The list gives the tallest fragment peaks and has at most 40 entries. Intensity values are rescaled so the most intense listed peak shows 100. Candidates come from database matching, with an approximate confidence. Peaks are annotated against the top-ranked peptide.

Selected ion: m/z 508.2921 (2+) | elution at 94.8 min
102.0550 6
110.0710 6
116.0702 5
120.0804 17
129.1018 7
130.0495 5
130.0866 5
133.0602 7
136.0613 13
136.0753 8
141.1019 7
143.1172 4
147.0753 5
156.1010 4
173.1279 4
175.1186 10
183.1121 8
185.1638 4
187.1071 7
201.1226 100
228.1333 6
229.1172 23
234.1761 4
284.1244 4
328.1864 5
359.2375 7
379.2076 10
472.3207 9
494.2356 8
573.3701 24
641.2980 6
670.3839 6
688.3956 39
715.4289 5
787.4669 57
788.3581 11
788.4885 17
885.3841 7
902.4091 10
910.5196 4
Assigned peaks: y1 +R 175.1186 | y3 +IA 359.2375 | y4 +L 472.3207 | y5 +T 573.3701 | y6 +D 688.3956 | y7 +V 787.4669 | b2 +DI 229.1172 | b3 +V 328.1864 | y6-H2O 670.3839 | a2 201.1226
Matches:
* DIVDTLIAR (prob. 99%)
Modifications: none | Molecular formula: C44H78N12O15 | Mass error: -1.3 ppm | Share of listed intensity explained: 57% | Protein: Uncharacterized protein (GXM18_21420, A0ABX6JCF3) | Protein positions: 167-175 | Neutral mass: 1014.570 Da

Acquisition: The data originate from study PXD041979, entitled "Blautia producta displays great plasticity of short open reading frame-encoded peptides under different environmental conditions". Taxonomy: Blautia producta ATCC 27340 = DSM 2950. Recorded for this sample: strain: DSM 2950; genome: CP039126; material: cells; time: exponential phase; medium: YCFA; extract: low-molecular-weight fraction, basic depletion (ACN/TEAB). The proteins underwent trypsin digestion. How were the ions fragmented? By HCD.